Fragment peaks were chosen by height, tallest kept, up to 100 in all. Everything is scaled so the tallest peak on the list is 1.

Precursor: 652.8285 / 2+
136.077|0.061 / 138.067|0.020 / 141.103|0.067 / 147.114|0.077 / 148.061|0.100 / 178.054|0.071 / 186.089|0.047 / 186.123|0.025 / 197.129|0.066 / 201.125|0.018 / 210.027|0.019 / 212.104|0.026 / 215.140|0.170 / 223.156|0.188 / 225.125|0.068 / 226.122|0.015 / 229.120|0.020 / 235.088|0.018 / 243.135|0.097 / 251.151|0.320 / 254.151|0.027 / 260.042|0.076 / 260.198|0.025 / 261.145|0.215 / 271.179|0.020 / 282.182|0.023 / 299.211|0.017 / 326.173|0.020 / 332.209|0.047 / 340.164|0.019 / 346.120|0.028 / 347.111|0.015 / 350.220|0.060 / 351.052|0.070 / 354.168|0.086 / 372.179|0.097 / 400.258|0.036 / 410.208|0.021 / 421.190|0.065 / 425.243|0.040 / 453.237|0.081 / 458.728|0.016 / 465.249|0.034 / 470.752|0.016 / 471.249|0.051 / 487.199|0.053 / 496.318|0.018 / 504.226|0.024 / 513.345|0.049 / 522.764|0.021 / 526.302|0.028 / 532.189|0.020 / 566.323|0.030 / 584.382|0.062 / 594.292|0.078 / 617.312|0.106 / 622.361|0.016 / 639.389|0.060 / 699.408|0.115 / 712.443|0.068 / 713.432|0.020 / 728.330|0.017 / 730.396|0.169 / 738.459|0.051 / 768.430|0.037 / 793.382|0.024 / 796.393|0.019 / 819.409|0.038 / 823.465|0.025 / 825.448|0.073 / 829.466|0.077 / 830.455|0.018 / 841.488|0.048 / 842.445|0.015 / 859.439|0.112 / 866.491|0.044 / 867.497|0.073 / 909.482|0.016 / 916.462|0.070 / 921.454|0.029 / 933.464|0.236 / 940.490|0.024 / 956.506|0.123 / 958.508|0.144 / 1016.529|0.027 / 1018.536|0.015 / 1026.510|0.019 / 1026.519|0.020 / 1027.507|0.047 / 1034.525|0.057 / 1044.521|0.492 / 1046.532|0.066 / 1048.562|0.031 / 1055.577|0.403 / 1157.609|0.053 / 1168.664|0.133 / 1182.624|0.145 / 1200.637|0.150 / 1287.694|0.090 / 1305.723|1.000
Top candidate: K[Carbamidomethyl]ITIADC[Carbamidomethyl]GQLE (moderate, 70%); or [Carbamidomethyl]-KITIADC[Carbamidomethyl]GQLE (very weak, 20%)
Same sequence; the site is what is uncertain.
Precursor neutral mass: 1303.642 Da
Peak assignments (top candidate): 1044.521 b9+, 261.145 y2+, 699.408 b6+, 859.439 b7+, 148.061 y1+, 243.135 y2-H2O+, 372.179 y3-NH3+, 916.462 b8+, 584.382 b5+, 1157.609 b10+, 513.345 b4+, 400.258 b3+, 346.120 internal C[Carbamidomethyl]GQ, 1016.529 a9+, 282.182 b2-NH3+, 522.764 b9++, 1026.510 b9-H2O+, 496.318 b4-NH3+, 299.211 b2+

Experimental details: Taxon: Homo sapiens. Peptides were generated by digestion with trypsin. These spectra were measured on Orbitrap Exploris 480. The peak lists were processed by MaxQuant, which moves fragments of known charge to their 1+ m/z.